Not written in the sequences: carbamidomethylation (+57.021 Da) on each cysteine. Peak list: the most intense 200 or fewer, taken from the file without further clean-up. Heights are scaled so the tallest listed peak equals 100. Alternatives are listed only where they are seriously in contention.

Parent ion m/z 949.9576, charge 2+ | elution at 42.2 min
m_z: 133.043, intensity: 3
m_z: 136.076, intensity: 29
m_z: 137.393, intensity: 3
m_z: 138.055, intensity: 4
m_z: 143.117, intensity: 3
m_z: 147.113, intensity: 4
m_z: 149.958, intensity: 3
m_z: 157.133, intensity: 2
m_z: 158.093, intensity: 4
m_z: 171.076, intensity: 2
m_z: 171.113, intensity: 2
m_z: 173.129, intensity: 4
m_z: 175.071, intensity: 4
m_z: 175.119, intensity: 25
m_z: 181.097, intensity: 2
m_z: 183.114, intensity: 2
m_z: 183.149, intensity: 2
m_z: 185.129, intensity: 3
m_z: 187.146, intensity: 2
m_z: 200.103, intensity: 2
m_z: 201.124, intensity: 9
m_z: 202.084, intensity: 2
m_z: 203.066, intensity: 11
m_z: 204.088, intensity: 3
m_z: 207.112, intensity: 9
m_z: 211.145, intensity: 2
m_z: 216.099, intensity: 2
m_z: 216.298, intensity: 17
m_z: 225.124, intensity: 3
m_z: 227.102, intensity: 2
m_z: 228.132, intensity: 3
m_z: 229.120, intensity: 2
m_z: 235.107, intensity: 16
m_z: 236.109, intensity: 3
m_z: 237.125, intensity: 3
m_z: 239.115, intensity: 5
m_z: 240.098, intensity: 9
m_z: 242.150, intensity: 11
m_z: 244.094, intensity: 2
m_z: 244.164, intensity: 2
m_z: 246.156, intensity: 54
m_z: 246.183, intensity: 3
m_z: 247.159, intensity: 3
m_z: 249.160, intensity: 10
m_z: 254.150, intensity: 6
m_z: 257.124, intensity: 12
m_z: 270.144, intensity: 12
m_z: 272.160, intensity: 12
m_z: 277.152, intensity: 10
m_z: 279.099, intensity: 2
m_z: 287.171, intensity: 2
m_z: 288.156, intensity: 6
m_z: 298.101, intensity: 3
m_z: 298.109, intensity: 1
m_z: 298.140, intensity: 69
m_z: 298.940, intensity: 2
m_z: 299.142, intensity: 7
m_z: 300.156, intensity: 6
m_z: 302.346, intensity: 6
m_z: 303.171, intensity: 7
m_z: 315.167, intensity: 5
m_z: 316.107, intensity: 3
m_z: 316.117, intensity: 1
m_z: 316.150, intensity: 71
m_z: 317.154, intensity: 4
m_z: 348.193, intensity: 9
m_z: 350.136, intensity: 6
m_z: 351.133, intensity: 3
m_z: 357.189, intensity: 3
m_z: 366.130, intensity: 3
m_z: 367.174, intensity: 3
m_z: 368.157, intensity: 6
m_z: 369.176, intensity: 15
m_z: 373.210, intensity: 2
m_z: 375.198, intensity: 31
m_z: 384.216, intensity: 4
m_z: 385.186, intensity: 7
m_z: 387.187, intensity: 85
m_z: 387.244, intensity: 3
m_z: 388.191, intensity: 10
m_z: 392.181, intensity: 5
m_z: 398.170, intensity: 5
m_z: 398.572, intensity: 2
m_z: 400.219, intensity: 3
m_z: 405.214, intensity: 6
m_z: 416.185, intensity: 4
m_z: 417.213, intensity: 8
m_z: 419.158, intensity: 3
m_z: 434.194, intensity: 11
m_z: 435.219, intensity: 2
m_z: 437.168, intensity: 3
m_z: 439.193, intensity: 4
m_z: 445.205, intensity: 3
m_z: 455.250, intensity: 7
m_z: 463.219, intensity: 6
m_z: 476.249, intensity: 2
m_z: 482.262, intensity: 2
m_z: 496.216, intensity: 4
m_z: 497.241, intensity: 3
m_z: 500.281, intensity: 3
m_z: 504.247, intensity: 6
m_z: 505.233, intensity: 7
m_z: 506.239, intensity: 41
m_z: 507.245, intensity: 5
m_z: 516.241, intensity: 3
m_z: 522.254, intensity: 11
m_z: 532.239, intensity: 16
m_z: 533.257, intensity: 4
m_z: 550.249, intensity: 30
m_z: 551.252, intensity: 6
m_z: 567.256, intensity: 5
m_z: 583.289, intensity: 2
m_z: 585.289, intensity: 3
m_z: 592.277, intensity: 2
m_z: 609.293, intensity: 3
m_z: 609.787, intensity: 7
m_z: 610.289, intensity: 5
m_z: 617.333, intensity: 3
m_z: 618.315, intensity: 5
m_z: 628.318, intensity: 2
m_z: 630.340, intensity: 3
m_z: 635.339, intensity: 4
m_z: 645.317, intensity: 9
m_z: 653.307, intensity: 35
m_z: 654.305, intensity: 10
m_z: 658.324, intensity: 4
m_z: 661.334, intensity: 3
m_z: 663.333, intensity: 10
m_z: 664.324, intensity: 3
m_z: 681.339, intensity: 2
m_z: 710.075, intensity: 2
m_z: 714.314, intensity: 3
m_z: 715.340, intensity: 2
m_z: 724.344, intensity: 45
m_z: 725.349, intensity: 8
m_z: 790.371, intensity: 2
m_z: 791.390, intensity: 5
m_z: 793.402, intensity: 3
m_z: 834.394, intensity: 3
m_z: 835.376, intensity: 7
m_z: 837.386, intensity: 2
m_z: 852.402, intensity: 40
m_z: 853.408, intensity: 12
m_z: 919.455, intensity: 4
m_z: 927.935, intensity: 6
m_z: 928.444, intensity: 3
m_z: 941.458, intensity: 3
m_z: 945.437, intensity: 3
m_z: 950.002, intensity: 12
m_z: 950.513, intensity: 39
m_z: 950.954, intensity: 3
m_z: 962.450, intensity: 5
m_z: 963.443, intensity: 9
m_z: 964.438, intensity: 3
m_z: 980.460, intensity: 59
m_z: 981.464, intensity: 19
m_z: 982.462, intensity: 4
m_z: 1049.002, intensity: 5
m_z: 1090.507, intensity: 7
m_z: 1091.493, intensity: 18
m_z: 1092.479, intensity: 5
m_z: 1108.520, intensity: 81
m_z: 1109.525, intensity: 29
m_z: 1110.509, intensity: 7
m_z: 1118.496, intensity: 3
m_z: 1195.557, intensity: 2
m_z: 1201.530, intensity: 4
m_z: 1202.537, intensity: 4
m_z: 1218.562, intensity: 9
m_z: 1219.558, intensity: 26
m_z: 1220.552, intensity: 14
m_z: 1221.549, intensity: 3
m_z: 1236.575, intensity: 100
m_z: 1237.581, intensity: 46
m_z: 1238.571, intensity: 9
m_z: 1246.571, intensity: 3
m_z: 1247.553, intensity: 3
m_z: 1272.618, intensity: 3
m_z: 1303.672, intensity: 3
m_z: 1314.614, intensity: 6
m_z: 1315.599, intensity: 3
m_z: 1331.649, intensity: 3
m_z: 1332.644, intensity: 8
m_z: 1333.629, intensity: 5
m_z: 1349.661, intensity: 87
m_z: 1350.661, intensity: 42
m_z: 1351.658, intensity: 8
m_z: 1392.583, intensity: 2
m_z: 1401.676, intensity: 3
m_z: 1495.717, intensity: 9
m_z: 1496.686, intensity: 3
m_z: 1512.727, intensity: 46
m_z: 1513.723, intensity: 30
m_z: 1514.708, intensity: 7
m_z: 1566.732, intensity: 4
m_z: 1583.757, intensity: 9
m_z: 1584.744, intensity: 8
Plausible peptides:
1. DSLAYLQQQQAFMEAR (confidence 0.99)
Mods: none | Explained intensity: 76% | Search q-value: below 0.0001 | Observed mass: 1897.901 Da
Matched peaks: 136.076 immonium Y | 157.133 internal-LA-CO | 158.093 y1-NH3+ | 173.129 internal-SL-CO | 175.071 a2+ | 175.119 y1+ | 183.114 internal-SL-H2O | 185.129 internal-LA | 200.103 internal-QA | 201.124 internal-SL | 203.066 b2+ | 207.112 internal-AY-CO | 235.107 internal-AY | 236.109 internal-AY iso1 | 242.150 internal-LQ | 246.156 y2+ | 247.159 y2+ iso1 | 249.160 internal-YL-CO | 254.150 internal-SLA-H2O | 257.124 internal-QQ | 272.160 internal-SLA | 277.152 internal-YL | 288.156 a3+ | 298.140 b3-H2O+ | 299.142 b3-H2O+ iso1 | 316.150 b3+ | 317.154 b3+ iso1 | 348.193 internal-LAY | 357.189 y3-H2O+ | 369.176 b4-H2O+ | 375.198 y3+ | 385.186 internal-QQQ | 387.187 b4+ | 388.191 b4+ iso1 | 405.214 internal-YLQ | 476.249 internal-AYLQ | 506.239 y4+ | 507.245 y4+ iso1 | 522.254 a5+ | 532.239 b5-H2O+ | 550.249 b5+ | 551.252 b5+ iso1 | 609.787 y10-H2O++ | 610.289 y10-H2O++ iso1 | 635.339 a6+ | 645.317 b6-H2O+ | 653.307 y5+ | 654.305 y5+ iso1 | 663.333 b6+ | 724.344 y6+ | 725.349 y6+ iso1 | 791.390 b7+ | 834.394 y7-H2O+ | 835.376 y7-NH3+ | 852.402 y7+ | 853.408 y7+ iso1 | 919.455 b8+ | 962.450 y8-H2O+ | 963.443 y8-NH3+ | 964.438 y8-NH3+ iso1 | 980.460 y8+ | 981.464 y8+ iso1 | 982.462 y8+ iso2 | 1090.507 y9-H2O+ | 1091.493 y9-NH3+ | 1108.520 y9+ | 1109.525 y9+ iso1 | 1218.562 y10-H2O+ | 1219.558 y10-NH3+ | 1220.552 y10-NH3+ iso1 | 1221.549 y10-NH3+ iso2 | 1236.575 y10+ | 1237.581 y10+ iso1 | 1331.649 y11-H2O+ | 1332.644 y11-NH3+ | 1349.661 y11+ | 1350.661 y11+ iso1 | 1351.658 y11+ iso2 | 1512.727 y12+ | 1513.723 y12+ iso1 | 1566.732 y13-NH3+ | 1583.757 y13+

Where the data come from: The analysed material came from Giardia duodenalis assemblage B. Experimental condition: strain: WBC6; material: trophozoites; genotype: wild type (untransfected); medium: modified TYI-S-33. Enzyme used for proteolysis: trypsin. MS instrument: Q Exactive HF | fragmentation: HCD.